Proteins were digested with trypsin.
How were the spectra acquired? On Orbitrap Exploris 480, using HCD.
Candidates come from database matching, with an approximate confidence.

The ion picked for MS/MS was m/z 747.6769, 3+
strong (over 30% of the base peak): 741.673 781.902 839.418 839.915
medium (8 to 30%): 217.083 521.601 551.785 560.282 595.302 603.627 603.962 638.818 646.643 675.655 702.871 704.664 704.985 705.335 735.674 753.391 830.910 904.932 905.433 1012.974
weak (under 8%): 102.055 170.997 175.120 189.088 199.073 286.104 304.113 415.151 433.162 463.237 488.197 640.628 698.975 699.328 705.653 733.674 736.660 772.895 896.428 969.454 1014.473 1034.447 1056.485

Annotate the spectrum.
741.673	precursor-H2O+++
781.902	y16++
839.915	y17++ 13C
839.418	y17++
638.818	y13++
905.433	y18++ 13C
675.655	y20+++
702.871	y14++
904.932	y18++
704.664	y21+++
1012.974	y20++
595.302	y12++
753.391	y15++
217.083	b2
551.785	y11++
830.910	y17-NH3++
646.643	y19+++
286.104	b3-H2O
969.454	y19++
433.162	b4
175.120	y1
415.151	b4-H2O
772.895	y16-H2O++
199.073	b2-H2O
1056.485	y21++
896.428	y18-NH3++
304.113	b3
189.088	a2
102.055	a1

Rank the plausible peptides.
1. ESSEMDGTKSSPAGTRETAGSR | 99%